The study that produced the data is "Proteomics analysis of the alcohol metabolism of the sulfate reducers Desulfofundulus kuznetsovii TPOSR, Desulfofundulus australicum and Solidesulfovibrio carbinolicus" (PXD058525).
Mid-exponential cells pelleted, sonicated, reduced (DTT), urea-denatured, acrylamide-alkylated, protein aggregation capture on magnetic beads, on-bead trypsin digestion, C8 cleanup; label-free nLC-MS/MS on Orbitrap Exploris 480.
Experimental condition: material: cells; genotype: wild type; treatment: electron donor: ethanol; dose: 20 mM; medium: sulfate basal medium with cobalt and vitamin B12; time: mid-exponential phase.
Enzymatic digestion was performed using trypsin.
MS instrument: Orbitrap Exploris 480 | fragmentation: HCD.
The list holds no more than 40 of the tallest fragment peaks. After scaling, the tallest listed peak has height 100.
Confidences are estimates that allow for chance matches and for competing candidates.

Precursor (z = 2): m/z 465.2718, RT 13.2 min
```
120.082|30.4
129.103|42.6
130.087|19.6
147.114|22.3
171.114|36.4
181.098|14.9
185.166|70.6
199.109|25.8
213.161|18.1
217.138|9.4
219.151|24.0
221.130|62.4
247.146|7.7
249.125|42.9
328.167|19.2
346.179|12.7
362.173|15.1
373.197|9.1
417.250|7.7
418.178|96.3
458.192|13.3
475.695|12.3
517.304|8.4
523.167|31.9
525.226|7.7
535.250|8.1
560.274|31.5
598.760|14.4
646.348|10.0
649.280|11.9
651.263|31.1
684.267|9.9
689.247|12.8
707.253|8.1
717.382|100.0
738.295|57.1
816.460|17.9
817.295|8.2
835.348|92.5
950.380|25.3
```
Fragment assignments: 147.114 (y1), 517.304 (y4), 646.348 (y5), 717.382 (y6), 816.460 (y7), 213.161 (b2), 129.103 (y1-H2O), 130.087 (y1-NH3), 185.166 (a2), 458.192 (internal-AEQE)
Putative IDs:
* LVAEQELK (0.99)
Modified residues: none
Monoisotopic mass: 928.5229 Da
Precursor error: +6.6 ppm
Bond coverage: 5 of 7
From protein: Uncharacterized protein (C3Y92_04595, A0A4P6HYW9)
Neutral mass: 928.529 Da